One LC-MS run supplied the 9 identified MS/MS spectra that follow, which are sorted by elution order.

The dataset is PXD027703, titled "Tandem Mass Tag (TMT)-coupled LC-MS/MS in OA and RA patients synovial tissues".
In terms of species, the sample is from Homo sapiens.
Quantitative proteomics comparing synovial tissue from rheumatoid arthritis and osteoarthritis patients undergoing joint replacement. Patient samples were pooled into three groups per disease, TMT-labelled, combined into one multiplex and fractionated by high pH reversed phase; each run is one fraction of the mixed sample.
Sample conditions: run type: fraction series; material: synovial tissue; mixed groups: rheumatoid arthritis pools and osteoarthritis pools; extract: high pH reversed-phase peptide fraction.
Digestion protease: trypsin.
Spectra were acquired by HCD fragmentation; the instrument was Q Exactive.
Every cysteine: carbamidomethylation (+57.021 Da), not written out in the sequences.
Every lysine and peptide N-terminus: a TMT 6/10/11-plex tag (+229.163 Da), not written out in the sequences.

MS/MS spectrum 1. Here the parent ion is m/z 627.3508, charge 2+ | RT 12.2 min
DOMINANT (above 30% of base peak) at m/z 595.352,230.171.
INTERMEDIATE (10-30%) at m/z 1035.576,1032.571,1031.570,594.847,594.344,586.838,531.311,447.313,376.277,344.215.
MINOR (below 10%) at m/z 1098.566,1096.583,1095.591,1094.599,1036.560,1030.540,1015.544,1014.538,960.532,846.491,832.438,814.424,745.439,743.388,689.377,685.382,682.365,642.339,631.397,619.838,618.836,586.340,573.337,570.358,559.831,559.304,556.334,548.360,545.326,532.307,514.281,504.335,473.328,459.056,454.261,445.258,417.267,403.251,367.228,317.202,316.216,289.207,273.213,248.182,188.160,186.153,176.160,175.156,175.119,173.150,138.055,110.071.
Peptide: NTNM[+15.9949]TAK [almost certain]
Mods: oxidation on M4
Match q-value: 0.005
Neutral mass: 1252.687 Da
Annotation: 595.35 = precursor-64^2, 230.17 = whole tag, 447.31 = y2, 531.31 = a3, 376.28 = y1, 344.22 = b1, 559.30 = b3, 846.49 = y6-64, 445.26 = b2, 548.36 = y3, 631.40 = y4-64, 316.22 = a1, 814.42 = b6-64, 417.27 = a2, 642.34 = b4-64, 745.44 = y5-64, 743.39 = b5-64, 618.84 = precursor-17^2

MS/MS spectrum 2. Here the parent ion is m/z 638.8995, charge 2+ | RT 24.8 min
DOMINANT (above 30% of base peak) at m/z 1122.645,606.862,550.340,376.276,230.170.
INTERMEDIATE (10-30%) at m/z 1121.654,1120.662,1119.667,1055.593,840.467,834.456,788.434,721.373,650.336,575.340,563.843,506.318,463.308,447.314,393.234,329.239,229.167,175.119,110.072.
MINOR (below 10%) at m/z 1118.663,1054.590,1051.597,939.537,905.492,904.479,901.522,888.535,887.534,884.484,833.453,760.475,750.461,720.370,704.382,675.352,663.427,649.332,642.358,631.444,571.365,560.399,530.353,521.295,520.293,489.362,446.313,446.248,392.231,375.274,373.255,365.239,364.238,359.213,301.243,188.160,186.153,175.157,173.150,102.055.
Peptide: ENTTLLK [highly likely]
Mods: only the fixed ones
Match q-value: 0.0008
Neutral mass: 1275.784 Da
Annotation: 230.17 = whole tag, 376.28 = y1, 788.43 = b5, 489.36 = y2, 675.35 = b4, 102.06 = immonium E, 359.21 = b1, 901.52 = b6

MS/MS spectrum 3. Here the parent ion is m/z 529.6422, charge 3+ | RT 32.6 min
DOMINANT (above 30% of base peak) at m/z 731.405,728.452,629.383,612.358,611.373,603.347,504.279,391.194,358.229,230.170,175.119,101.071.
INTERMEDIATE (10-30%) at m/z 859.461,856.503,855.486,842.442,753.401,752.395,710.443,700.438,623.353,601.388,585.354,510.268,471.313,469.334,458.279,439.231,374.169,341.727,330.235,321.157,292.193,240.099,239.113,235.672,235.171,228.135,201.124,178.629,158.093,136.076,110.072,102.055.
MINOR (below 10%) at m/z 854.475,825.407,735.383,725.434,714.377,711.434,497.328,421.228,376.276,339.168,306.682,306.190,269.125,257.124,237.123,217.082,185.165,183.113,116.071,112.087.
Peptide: QLGTVQQVISER [almost certain]
Mods: only the fixed ones
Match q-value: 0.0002
Neutral mass: 1585.905 Da
Annotation: 612.36 = b4-17, 629.38 = b4, 175.12 = y1, 504.28 = y4, 611.37 = b4-18, 358.23 = b1, 603.35 = y5, 391.19 = y3, 731.41 = y6, 101.07 = immonium Q, 728.45 = b5, 230.17 = whole tag, 601.39 = a4, 859.46 = y7, 471.31 = b2, 856.50 = b6, 158.09 = y1-17, 842.44 = y7-17, 102.06 = immonium E, 330.24 = a1, 374.17 = y3-17, 228.14 = internal VQ, 201.12 = internal TV, 710.44 = b5-18, 257.12 = internal QQ, 217.08 = internal SE, 183.11 = internal TV-18, 714.38 = y6-17, 421.23 = y7-18^2, 112.09 = immonium R-17

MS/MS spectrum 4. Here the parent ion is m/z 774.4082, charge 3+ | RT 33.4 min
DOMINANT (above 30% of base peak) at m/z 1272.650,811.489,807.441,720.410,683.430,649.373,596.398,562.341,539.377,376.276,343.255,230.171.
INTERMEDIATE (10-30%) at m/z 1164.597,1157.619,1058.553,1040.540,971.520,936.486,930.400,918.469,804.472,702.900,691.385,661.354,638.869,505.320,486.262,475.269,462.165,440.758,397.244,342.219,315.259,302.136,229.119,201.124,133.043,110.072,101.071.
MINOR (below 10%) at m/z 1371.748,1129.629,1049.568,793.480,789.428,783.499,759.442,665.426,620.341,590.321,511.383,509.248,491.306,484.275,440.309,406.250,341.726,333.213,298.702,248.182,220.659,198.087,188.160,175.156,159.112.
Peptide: LPVGSQCSVDLESASGEK [almost certain]
Mods: only the fixed ones
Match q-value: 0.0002
Neutral mass: 2320.203 Da
Annotation: 649.37 = y4, 230.17 = whole tag, 376.28 = y1, 562.34 = y3, 807.44 = y6, 343.26 = b1, 811.49 = b6, 539.38 = b3, 720.41 = y5, 1272.65 = b10, 683.43 = b5, 596.40 = b4, 936.49 = y7, 505.32 = y2, 1040.54 = b8-18, 201.12 = internal DL-28, 1058.55 = b8, 971.52 = b7, 462.17 = internal CSVD, 315.26 = a1, 133.04 = immonium C(cam), 1164.60 = y9, 1157.62 = b9, 229.12 = internal DL, 101.07 = immonium Q, 302.14 = internal SVD, 918.47 = y7-18, 665.43 = b5-18, 793.48 = b6-18, 511.38 = a3, 1049.57 = y8, 789.43 = y6-18, 783.50 = a6, 440.31 = b2, 1129.63 = a9

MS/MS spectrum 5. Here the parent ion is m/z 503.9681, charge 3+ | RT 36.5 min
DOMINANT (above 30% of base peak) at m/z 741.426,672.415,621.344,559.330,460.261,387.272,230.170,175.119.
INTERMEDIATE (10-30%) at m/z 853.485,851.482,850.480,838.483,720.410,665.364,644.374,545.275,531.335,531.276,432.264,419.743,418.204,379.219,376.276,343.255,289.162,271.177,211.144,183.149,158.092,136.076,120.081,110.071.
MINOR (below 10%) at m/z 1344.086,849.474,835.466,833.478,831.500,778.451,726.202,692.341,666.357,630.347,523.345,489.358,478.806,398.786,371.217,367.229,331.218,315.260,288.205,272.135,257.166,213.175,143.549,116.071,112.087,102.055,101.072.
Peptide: TEVIPPLIENR [almost certain]
Mods: only the fixed ones
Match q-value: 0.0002
Neutral mass: 1508.882 Da
Annotation: 460.26 = b2, 559.33 = b3, 741.43 = y6, 175.12 = y1, 230.17 = whole tag, 672.42 = b4, 838.48 = y7, 183.15 = internal IP-28, 531.34 = a3, 211.14 = internal IP, 644.37 = y5, 289.16 = y2, 419.74 = y7^2, 158.09 = y1-17, 432.26 = a2, 418.20 = y3, 371.22 = y6^2, 331.22 = b1, 272.14 = y2-17, 112.09 = immonium R-17, 102.06 = immonium E

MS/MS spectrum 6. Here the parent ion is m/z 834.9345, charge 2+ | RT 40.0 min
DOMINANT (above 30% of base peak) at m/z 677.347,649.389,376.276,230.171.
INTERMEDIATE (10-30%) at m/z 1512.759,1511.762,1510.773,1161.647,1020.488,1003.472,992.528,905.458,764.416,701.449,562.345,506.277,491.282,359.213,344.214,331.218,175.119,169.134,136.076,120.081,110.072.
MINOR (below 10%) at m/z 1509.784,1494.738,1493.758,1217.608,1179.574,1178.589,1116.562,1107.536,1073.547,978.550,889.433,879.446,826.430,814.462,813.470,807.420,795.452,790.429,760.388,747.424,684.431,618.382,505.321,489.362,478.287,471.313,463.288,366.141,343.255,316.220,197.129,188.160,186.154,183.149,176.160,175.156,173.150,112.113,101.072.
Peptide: NFADIDDSWK [almost certain]
Mods: only the fixed ones
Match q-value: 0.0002
Neutral mass: 1667.854 Da
Annotation: 230.17 = whole tag, 376.28 = y1, 677.35 = b4, 649.39 = y3, 344.21 = b1, 1020.49 = b7, 764.42 = y4, 120.08 = immonium F, 491.28 = b2, 992.53 = y6, 905.46 = b6, 463.29 = a2, 879.45 = y5, 1178.59 = y8, 826.43 = precursor-17^2, 316.22 = a1, 790.43 = b5
Probably co-isolated: IQCEENLTPVIGGYPVEK, 3+, precursor 835.45. Ions: 471.31 = b2, 505.32 = y2, 760.39 = b4, 889.43 = b5, 978.55 = y7, 1003.47 = b6, 1116.56 = b7, 1217.61 = b8

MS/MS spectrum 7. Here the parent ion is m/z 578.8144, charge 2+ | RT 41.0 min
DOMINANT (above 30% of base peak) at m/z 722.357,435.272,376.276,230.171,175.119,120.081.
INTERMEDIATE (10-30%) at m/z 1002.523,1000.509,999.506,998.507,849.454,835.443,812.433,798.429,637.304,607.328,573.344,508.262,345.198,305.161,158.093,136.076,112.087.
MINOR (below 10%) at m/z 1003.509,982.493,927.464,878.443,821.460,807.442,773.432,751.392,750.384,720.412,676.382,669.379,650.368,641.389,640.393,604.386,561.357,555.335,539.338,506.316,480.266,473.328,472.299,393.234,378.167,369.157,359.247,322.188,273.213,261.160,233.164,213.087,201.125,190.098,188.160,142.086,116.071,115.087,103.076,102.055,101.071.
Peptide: DYVDLFR [almost certain]
Mods: only the fixed ones
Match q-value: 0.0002
Neutral mass: 1155.614 Da
Annotation: 722.36 = b4, 175.12 = y1, 435.27 = y3, 120.08 = immonium F, 230.17 = whole tag, 345.20 = b1, 812.43 = y6, 508.26 = b2, 158.09 = y1-17, 136.08 = immonium Y, 835.44 = b5, 305.16 = y2-17, 607.33 = b3, 112.09 = immonium R-17, 480.27 = a2, 233.16 = internal LF-28, 378.17 = internal YVD, 322.19 = y2, 807.44 = a5, 261.16 = internal LF

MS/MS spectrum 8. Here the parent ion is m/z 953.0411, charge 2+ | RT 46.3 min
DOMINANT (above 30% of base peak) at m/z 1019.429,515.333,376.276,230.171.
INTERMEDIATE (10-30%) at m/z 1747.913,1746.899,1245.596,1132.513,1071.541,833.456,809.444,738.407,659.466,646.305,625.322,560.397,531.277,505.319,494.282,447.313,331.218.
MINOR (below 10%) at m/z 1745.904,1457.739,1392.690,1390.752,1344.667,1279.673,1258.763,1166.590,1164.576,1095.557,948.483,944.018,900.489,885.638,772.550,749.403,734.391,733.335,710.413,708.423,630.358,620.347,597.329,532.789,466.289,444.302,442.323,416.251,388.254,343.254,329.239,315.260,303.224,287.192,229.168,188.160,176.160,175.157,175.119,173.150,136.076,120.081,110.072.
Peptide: WDDSGNDIIVLAK selected as M+1 [highly likely]
Mods: only the fixed ones
Neutral mass: 1904.068 Da (M+1 peak)
Annotation: 230.17 = whole tag, 376.28 = y1, 1019.43 = b7, 646.31 = b3, 560.40 = y3, 447.31 = y2, 1132.51 = b8, 531.28 = b2, 659.47 = y4, 1245.60 = b9, 1344.67 = b10, 416.25 = b1, 772.55 = y5, 944.02 = precursor-17^2, 885.64 = y6, 1258.76 = y10, 1457.74 = b11, 733.34 = b4, 388.25 = a1
Probably co-isolated: TYMLAFDVNDEK, 2+, precursor 952.50. Ions: 494.28 = b2, 505.32 = y2, 620.35 = y3, 625.32 = b3, 734.39 = y4, 738.41 = b4, 809.44 = b5, 833.46 = y5, 948.48 = y6, 1071.54 = b7, 1095.56 = y7, 1166.59 = y8, 1279.67 = y9

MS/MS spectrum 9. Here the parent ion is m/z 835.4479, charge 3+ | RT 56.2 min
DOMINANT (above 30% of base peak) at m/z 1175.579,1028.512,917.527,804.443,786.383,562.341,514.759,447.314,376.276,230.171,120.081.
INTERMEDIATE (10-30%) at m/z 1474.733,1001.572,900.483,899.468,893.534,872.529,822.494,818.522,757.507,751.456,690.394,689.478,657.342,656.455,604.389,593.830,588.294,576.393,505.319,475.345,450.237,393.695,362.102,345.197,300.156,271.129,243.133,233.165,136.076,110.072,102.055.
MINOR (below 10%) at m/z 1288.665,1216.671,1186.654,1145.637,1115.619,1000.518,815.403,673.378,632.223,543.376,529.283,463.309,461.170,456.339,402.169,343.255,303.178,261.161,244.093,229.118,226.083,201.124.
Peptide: DPSQELEFIADILNQDAK [almost certain]
Mods: only the fixed ones
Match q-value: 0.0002
Neutral mass: 2503.322 Da
Annotation: 376.28 = y1, 1028.51 = b7, 120.08 = immonium F, 786.38 = b5, 447.31 = y2, 230.17 = whole tag, 804.44 = y5, 1175.58 = b8, 562.34 = y3, 917.53 = y6, 899.47 = b6, 657.34 = b4, 690.39 = y4, 102.06 = immonium E, 345.20 = b1, 243.13 = internal EL, 1474.73 = b11, 233.17 = internal FI-28, 300.16 = internal IAD, 201.12 = internal DI-28, 1216.67 = y9, 529.28 = b3, 1145.64 = y8, 1000.52 = a7, 244.09 = internal QD, 1288.67 = b9, 261.16 = internal FI, 673.38 = y4-17, 229.12 = internal DI